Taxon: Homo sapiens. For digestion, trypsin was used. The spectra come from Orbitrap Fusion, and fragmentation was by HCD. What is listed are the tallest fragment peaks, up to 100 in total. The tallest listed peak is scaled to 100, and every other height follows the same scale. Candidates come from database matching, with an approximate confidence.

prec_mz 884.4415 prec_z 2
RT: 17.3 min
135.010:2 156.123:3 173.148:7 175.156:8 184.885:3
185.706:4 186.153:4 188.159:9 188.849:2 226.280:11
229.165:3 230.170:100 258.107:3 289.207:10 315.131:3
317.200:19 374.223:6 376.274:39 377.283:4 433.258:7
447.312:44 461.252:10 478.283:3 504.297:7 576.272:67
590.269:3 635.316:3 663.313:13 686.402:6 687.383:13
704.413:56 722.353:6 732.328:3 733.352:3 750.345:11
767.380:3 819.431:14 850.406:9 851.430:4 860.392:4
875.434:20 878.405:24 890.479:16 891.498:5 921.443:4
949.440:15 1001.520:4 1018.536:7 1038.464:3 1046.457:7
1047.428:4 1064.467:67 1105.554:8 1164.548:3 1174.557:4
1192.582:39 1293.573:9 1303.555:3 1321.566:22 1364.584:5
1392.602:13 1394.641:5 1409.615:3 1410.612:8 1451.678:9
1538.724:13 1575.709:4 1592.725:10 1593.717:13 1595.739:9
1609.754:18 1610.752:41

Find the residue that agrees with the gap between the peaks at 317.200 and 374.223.
Gap of 57.023 observed, consistent with residue mass 57.021 for glycine (G).

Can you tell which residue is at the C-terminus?
K = lysine.

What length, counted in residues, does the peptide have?
13 residues in total.

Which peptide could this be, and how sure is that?
  [TMT6plex]-SGSDSSQADQEAK[TMT6plex], 0.99

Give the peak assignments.
- 230.170: cleaved tag
- 258.107: int(QE)
- 289.207: a1
- 315.131: int(QAD)
- 317.200: b1
- 374.223: b2
- 376.274: y1
- 433.258: a3
- 447.312: y2
- 461.252: b3
- 635.316: a5
- 663.313: b5
- 686.402: y4-H2O
- 687.383: y4-NH3
- 704.413: y4
- 722.353: a6
- 732.328: b6-H2O
- 750.345: b6
- 819.431: y5
- 850.406: a7
- 860.392: b7-H2O
- 875.434: parent-H2O++
- 878.405: b7
- 890.479: y6
- 921.443: a8
- 949.440: b8
- 1018.536: y7
- 1046.457: b9-H2O
- 1064.467: b9
- 1293.573: a11
- 1303.555: b11-H2O
- 1321.566: b11
- 1392.602: b12
- 1451.678: y12

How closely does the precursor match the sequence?
The deviation from the calculated m/z of 884.4417 is -0.2 ppm.

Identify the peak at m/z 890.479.
The peak at m/z 890.479 belongs to y6, i.e. the last 6 residues (ADQEAK), charge 1+.

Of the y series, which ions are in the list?
y1, y2, y4, y5, y6, y7 and y12.

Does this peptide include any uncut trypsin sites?
No missed sites.